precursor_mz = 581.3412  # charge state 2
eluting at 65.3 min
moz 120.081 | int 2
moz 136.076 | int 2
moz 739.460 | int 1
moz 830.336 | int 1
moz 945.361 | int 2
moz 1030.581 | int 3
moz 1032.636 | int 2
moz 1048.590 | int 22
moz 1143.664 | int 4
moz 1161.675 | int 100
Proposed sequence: EYIRALQRL
Probability correct: 90%
Modified residues: none; Formula: C52H88N16O14; Calculated mass: 1160.6666 Da; Precursor error: +1.1 ppm; Explained intensity: 77%; Bonds covered: 2 of 8; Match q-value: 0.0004; Observed mass: 1160.668 Da
Assigned peaks:
m/z 136.08: Imm-Y
m/z 739.46: y6-NH3
m/z 1030.58: b8
m/z 1032.64: y8
m/z 1161.68: precursor

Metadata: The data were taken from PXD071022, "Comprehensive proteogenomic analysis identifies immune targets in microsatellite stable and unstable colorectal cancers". Source organism: Homo sapiens. Experimental condition: material: primary tumor tissue (large intestine); clinical group: colorectal adenocarcinoma; extract: HLA class I peptides (W6/32 immunoprecipitation). Data were acquired on peptides that had not been treated with a protease. The instrument in this experiment was Orbitrap Ascend.